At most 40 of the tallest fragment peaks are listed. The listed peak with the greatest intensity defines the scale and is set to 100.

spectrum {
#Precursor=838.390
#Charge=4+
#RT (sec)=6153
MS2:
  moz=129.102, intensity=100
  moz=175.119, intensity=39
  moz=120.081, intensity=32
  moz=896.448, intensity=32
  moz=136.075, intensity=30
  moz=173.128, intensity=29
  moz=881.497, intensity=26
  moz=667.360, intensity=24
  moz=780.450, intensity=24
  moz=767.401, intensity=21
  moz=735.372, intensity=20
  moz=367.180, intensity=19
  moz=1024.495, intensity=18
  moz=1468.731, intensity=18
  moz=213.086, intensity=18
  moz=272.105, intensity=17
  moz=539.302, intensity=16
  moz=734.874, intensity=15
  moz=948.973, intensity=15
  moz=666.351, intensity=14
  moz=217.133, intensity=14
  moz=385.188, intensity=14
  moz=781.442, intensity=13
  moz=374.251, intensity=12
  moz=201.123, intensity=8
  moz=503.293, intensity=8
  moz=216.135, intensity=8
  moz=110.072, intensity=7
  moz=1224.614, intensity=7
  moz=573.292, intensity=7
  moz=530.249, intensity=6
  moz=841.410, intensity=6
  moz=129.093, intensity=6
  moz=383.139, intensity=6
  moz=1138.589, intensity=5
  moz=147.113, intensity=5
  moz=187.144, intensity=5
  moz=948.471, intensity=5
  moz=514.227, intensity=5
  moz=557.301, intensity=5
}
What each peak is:
y1 +R	175.119
y3 +AK	374.251
y4 +E	503.293
y5 +Y	666.351
y6 +T	767.401
y7 +E	896.448
y8 +Q	1024.495
y10 +SL	1224.614
y12 +PF	1468.731
y12++	734.874
y16++	948.471
b2-NH3	272.105
b3-NH3	385.188
b4-NH3	514.227
internal-SL-CO	173.128
internal-SL	201.123
internal-DP	213.086
internal-SK	216.135
imm F	120.081
imm Y	136.075
y12++ isotope	735.372
y16++ isotope	948.973
Putative peptide: C[+57.0215]KLEEMGFKDTDPDSKPFSLQETYEAKR via the M+1 peak - 0.90
Calculated monoisotopic mass: 3348.5642 Da
Share of listed intensity explained: 57%
Observed mass: 3349.531 Da (M+1 peak)
Stretches of unproven order: C1-D12, P13-K16, P17-F18, S19-L20, A26-K27

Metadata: The sample was prepared from Homo sapiens. Sample conditions: material: primary fibroblasts; treatment: untreated control; extract: nuclear protein fraction; method: LC-MS/MS Q Exactive, data-dependent, label-free. The proteins underwent trypsin digestion. Fragmentation | HCD.